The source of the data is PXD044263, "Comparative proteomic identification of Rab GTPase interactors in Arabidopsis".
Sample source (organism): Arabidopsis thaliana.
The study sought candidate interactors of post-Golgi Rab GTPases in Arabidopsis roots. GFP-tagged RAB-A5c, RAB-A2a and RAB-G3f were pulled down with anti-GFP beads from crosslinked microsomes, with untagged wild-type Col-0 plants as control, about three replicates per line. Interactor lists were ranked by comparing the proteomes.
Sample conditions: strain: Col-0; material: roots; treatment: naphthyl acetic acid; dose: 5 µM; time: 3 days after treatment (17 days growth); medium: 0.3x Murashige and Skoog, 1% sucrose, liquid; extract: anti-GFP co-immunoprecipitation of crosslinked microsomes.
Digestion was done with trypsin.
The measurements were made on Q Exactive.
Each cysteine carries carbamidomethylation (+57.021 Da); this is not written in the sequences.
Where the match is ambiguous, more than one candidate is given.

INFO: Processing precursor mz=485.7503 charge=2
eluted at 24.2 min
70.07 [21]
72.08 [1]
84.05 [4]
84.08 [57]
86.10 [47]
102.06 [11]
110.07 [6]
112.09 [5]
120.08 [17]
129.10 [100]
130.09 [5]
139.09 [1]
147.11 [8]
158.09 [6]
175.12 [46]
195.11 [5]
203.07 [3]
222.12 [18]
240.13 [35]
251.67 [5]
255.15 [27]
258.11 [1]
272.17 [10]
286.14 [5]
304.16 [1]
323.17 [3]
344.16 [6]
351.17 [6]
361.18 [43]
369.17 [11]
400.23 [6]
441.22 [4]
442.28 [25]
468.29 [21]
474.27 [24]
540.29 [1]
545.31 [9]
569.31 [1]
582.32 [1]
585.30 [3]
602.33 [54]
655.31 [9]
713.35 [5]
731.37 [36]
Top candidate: (-17.03)-QKEGAIGER
Confidence: 99%
Mods: cyclisation to pyroglutamate on the N-terminus
Matched intensity: 60%
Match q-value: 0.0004
Precursor neutral mass: 969.486 Da
Matched peaks: 84.05 -> a1, 84.08 -> imm(K-NH3), 86.10 -> imm(L/I), 102.06 -> imm(E), 112.09 -> imm(R-NH3), 158.09 -> y1-NH3, 175.12 -> y1, 222.12 -> b2-H2O, 240.13 -> b2, 258.11 -> internal EGA, 304.16 -> y2, 344.16 -> y3-NH3, 351.17 -> b3-H2O, 361.18 -> y3, 369.17 -> b3, 474.27 -> y4, 545.31 -> y5, 585.30 -> y6-NH3, 602.33 -> y6, 713.35 -> y7-H2O, 731.37 -> y7